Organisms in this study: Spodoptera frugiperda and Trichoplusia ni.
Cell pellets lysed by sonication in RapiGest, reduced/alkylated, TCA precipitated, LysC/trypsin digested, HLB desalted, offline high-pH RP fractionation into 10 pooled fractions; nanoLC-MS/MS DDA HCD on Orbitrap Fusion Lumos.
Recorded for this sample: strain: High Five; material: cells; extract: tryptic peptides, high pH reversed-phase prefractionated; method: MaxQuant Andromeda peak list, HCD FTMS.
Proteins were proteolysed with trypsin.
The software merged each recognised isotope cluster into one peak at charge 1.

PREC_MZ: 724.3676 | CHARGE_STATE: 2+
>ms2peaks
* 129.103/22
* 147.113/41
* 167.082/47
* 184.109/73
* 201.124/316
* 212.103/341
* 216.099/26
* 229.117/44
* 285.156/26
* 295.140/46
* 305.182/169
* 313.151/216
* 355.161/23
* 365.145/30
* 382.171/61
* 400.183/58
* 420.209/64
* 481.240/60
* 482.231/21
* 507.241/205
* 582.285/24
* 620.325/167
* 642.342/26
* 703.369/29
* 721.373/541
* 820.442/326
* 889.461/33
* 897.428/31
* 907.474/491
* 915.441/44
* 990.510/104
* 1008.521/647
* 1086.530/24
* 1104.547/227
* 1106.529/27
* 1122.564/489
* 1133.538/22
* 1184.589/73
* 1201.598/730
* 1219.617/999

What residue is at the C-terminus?
K, that is, lysine.

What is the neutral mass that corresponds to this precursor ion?
1446.721 Da, where the mass equals 2 times (m/z − 1.00728).

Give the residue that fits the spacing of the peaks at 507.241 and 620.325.
A residue mass of 113.084, that of leucine or isoleucine (L/I), matches the observed gap of 113.084.

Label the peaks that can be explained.
147.11	y1 +K
305.18	y3 +GT
420.21	y4 +D
507.24	y5 +S
620.33	y6 +L
721.37	y7 +T
820.44	y8 +V
907.47	y9 +S
1008.52	y10 +T
1122.56	y11 +N
1219.62	y12 +P
229.12	b2 +DL
129.10	y1-H2O
703.37	y7-H2O
889.46	y9-H2O
990.51	y10-H2O
1104.55	y11-H2O
1201.60	y12-H2O
201.12	a2
184.11	internal-PN-CO
212.10	internal-PN
216.10	internal-NT
295.14	internal-PNT-H2O
313.15	internal-PNT
400.18	internal-PNTS

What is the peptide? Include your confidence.
DLPNTSVTLSDGTK (confident)